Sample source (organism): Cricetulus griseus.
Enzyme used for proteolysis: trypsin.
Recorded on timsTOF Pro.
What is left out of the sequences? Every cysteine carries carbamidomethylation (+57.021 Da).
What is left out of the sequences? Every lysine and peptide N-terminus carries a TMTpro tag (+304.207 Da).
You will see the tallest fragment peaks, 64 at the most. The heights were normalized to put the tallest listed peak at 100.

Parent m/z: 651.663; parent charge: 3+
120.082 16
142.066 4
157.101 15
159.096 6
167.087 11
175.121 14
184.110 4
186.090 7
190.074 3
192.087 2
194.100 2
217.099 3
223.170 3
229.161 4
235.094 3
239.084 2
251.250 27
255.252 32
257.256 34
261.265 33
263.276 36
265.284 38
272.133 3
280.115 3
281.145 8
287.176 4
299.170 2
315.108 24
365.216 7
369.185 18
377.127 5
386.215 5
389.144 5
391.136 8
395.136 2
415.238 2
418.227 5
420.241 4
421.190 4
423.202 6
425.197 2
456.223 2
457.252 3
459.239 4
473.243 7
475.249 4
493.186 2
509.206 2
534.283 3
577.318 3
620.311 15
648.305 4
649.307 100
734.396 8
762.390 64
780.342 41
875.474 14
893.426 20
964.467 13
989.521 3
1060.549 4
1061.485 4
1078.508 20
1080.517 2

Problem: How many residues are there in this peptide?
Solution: It has 15 residues.

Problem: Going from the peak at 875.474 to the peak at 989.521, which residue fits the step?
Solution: With a residue mass of 114.043, asparagine (N) matches the gap of 114.047.

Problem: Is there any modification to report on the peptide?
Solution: No, none to report.

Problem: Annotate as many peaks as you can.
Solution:
mz,ion
175.12,y1 +R
386.22,y3 +PN
473.24,y4 +S
620.31,y5 +F
780.34,y6 +C
893.43,y7 +L
964.47,y8 +A
1078.51,y9 +N
420.24,b1 +D
534.28,b3 +GG
649.31,b4 +D
762.39,b5 +I
875.47,b6 +I
989.52,b7 +N
1060.55,b8 +A
272.13,y2-17
369.19,y3-17
456.22,y4-17
1061.49,y9-17
734.40,a5
299.17,internal-INA
377.13,internal-CFS-18
395.14,internal-CFS
421.19,internal-LCF
120.08,imm(F)

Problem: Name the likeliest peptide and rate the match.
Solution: DGGDIINALCFSPNR (0.99)

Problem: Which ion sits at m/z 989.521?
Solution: It is b7 at m/z 989.521: the first 7 residues (DGGDIIN), charge 1+.